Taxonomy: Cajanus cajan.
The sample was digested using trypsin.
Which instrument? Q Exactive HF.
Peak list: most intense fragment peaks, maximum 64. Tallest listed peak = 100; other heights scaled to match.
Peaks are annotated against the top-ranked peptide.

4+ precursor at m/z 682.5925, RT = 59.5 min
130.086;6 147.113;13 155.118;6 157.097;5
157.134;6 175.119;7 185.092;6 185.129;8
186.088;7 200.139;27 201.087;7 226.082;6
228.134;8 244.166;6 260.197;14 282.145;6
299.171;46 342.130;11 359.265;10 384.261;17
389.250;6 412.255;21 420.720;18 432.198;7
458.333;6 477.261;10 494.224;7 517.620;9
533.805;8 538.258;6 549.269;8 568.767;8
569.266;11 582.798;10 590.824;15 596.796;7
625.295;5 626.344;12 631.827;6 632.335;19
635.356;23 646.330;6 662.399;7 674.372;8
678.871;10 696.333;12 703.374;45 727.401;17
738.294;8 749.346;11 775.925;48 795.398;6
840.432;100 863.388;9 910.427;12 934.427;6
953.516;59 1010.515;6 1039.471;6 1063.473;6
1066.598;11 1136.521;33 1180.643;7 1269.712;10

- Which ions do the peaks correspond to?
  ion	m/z
y1-NH3	130.086
y1	147.113
y2	260.197
internal PPS	282.145
internal PDE	342.130
y3	359.265
b8^2	432.198
y4	458.333
internal PPSPD	494.224
y14^3	517.620
b5	549.269
y11^2	635.356
y12^2	678.871
y13^2	727.401
b7	749.346
y14^2	775.925
b8	863.388
b9	934.427
b10	1063.473
y11	1269.712

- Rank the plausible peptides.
  ASKFDAENAENPPSPDEDNKLVVIK, probability 0.99

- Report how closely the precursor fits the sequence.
  Calculation gives m/z 682.5923, hence an error of +0.4 ppm.

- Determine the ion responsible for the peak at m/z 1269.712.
  The identity of the m/z 1269.712 peak is y11: the last 11 residues (PDEDNKLVVIK), charge 1+.